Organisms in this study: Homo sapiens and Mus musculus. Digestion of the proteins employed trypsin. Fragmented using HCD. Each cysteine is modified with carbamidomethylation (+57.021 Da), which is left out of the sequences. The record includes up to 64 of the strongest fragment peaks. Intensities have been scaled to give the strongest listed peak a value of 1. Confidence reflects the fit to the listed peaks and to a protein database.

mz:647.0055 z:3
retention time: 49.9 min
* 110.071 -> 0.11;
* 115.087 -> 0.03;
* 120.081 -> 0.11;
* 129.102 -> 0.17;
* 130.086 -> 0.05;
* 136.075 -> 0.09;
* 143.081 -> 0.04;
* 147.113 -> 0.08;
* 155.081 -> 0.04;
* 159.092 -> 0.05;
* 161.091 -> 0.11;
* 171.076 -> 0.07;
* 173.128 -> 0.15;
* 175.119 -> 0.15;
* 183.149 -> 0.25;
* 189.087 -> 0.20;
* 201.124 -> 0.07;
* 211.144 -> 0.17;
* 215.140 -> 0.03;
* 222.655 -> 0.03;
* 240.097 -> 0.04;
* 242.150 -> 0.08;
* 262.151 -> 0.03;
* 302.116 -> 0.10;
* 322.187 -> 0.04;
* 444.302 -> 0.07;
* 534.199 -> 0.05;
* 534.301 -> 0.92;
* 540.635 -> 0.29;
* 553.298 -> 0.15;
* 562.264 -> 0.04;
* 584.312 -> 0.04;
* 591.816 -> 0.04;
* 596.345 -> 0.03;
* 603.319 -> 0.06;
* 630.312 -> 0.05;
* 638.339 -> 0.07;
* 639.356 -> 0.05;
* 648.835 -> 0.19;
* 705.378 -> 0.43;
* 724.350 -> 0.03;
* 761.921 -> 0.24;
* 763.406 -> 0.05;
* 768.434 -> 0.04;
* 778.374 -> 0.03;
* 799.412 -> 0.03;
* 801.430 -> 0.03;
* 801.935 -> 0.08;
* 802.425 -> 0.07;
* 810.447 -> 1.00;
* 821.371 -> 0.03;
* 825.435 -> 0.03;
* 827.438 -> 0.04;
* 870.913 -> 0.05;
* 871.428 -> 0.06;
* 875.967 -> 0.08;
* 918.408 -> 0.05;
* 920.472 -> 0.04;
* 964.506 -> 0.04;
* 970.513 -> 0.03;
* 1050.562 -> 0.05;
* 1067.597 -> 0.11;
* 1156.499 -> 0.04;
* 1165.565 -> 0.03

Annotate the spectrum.
y1 +R at 175.119; y3 +RL at 444.302; y3++ at 222.655; y9 at 1067.597; y9++ at 534.301; y10++ +D at 591.816; y11++ +N at 648.835; y12++ +L at 705.378; y13++ +L at 761.921; y14++ +P at 810.447; y14+++ at 540.635; y15++ +M at 875.967; y15+++ at 584.312; b2 +TS at 189.087; y5-NH3 at 639.356; y9-NH3 at 1050.562; y14-NH3++ at 801.935; b2-H2O at 171.076; b3-H2O at 302.116; a2 at 161.091; PL-CO internal at 183.149; PL internal at 211.144; PLLND internal at 553.298

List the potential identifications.
TSMPLLNDPQSVPDRLR
How sure: confident, 99%